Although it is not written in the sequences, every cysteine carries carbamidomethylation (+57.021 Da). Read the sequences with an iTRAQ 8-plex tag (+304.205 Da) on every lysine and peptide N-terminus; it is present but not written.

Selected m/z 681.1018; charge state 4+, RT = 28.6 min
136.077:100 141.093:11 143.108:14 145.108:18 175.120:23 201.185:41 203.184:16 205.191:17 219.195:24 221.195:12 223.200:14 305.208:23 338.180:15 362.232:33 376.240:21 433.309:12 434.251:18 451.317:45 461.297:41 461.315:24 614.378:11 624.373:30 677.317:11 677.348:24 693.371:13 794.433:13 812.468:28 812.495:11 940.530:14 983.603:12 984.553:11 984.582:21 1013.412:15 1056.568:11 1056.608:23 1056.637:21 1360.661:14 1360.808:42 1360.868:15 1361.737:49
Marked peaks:
m/z 136.08: imm. Y
m/z 362.23: b1
m/z 433.31: a2
m/z 451.32: y1
m/z 461.30: b2
m/z 614.38: y2
m/z 624.37: b3
m/z 794.43: b5-18
m/z 812.50: y4
Candidate: GVYSTQVGYAGGYTSNPTYK
Probability: 90%
Mods: only the fixed ones; Elemental formula: C109[13C]14H185N29[15N]2O38; Bond coverage: 6 of 19; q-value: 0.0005; Protein: peptide-methionine (S)-S-oxide reductase (MSRA, A0ABI7ZIB7); Measured neutral mass: 2720.378 Da

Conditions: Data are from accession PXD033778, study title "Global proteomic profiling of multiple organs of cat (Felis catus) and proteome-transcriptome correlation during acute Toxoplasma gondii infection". Derived from Felis catus. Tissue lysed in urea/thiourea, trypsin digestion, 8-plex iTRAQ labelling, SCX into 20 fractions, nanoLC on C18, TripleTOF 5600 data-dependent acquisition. Experimental condition: time: 7 days post-infection. The protease here was trypsin. Data acquired on TripleTOF 5600.